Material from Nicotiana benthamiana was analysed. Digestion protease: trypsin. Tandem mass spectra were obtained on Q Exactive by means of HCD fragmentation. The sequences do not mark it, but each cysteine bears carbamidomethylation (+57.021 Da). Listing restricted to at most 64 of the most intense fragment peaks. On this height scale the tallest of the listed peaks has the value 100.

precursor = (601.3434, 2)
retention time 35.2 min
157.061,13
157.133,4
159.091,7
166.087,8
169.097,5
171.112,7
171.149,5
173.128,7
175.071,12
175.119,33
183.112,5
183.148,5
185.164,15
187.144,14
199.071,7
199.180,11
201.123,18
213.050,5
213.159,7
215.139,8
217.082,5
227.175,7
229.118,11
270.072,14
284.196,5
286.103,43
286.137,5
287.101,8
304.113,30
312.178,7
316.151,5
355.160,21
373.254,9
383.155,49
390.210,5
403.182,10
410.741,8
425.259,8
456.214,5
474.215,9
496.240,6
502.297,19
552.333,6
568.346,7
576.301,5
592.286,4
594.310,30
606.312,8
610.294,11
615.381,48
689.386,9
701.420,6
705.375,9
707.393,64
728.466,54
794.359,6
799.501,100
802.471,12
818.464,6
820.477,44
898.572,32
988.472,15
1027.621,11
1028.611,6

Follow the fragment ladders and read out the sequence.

The neutral mass of the precursor (m/z 601.3434, 2+) is 1200.672 Da.

Stepping through the y ions from the C-terminus, beginning from water plus a proton (19.018):
y1 175.119: +156.101 = R
y3 373.254: +198.135 = maybe V + V
y4 502.297: +129.043 = E
y5 615.381: +113.084 = L/I
y6 728.466: +113.085 = L/I
y7 799.501: +71.035 = A
y8 898.572: +99.071 = V
y9 1027.621: +129.049 = E
MH+ - last y ion: 174.06 = maybe S + S

b ions, from the N-terminus, starting at a proton (1.007):
b2 175.071: +174.064 = maybe S + S
b3 304.113: +129.042 = E
b4 403.182: +99.069 = V
b5 474.215: +71.033 = A

So far the sequence reads [174.064]EVALLE[198.135]R, with masses in place of the unread parts. L is written for L/I.

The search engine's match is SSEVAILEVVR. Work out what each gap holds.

- SS: calculated 174.064, observed 174.064
- VV: calculated 198.137, observed 198.135
Peptide mass: 1200.671 Da (calculated).

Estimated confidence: very high, 99%
Matched peaks:
175.12 → y1
373.25 → y3
502.30 → y4
615.38 → y5
728.47 → y6
799.50 → y7
898.57 → y8
1027.62 → y9
175.07 → b2
304.11 → b3
403.18 → b4
474.22 → b5
157.06 → b2-18
286.10 → b3-18
171.11 → internal VA
199.07 → internal SE-18
199.18 → internal IL-28
201.12 → internal EV-28
217.08 → internal SE
227.18 → internal IL
229.12 → internal EV
284.20 → internal VAI
316.15 → internal SEV